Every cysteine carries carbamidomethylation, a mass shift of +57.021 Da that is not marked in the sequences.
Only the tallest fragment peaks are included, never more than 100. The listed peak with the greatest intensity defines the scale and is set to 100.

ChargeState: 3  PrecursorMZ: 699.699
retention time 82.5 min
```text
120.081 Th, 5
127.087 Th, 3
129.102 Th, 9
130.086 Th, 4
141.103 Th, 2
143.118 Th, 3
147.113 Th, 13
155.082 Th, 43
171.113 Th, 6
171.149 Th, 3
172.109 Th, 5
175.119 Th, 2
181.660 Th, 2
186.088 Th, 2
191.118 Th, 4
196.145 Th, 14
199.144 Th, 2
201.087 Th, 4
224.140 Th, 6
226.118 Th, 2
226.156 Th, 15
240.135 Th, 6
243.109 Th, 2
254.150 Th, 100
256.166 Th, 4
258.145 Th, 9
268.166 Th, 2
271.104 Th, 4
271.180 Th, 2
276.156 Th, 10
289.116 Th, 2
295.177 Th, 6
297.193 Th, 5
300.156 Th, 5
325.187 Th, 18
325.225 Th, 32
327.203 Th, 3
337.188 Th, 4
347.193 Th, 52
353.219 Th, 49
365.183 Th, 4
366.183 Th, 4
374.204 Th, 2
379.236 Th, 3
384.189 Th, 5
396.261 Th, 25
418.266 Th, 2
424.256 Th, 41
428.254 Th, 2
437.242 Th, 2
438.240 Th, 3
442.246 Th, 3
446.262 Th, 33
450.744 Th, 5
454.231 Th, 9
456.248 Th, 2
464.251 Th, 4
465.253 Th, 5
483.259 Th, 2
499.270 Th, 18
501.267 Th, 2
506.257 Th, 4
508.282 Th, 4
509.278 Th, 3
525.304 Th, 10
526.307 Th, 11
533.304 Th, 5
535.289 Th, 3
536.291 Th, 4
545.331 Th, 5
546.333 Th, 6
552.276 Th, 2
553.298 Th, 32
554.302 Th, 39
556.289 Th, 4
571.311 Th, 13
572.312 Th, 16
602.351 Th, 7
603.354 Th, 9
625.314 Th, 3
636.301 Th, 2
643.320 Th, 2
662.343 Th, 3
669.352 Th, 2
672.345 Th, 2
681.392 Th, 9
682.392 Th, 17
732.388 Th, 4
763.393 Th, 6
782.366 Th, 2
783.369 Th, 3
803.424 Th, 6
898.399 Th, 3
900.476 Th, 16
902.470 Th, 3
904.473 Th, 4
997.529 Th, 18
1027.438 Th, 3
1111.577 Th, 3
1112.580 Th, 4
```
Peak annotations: 147.113 -> y1+ +K; 418.266 -> y4+ +SAI; 732.388 -> y8+; 803.424 -> y9+ +A; 900.476 -> y10+ +P; 450.744 -> y10++; 997.529 -> y11+ +P; 499.270 -> y11++; 1111.577 -> y12+ +N; 556.289 -> y12++; 289.116 -> b4+; 501.267 -> b6+ +IV; 129.102 -> y1-H2O+; 130.086 -> y1-NH3+; 271.104 -> b4-H2O+; 384.189 -> b5-H2O+; 483.259 -> b6-H2O+; 669.352 -> b8-H2O+
Best hit: SGGSIVSVVAENPPAGGAESAIK (confidence 90%)
PTMs: none | Share of listed intensity explained: 13% | Bonds covered: 9 of 22 | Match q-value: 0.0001 | From protein: Putative oxidoreductase Rv1856c (Rv1856c, P9WGQ1) | Location: 122-144 | Precursor neutral mass: 2096.075 Da | Residues whose order the peaks leave open: S1-S4, I5-V6, S7-E11, G16-E19, S20-I22

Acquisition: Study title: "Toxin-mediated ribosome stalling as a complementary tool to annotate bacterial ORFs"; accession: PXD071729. Organism(s): Mycobacterium tuberculosis H37Rv. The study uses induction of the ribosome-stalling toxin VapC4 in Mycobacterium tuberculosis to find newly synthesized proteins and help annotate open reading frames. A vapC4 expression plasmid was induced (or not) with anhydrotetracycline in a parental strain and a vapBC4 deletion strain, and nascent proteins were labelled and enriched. The sample was digested using trypsin. MS used: Orbitrap Eclipse.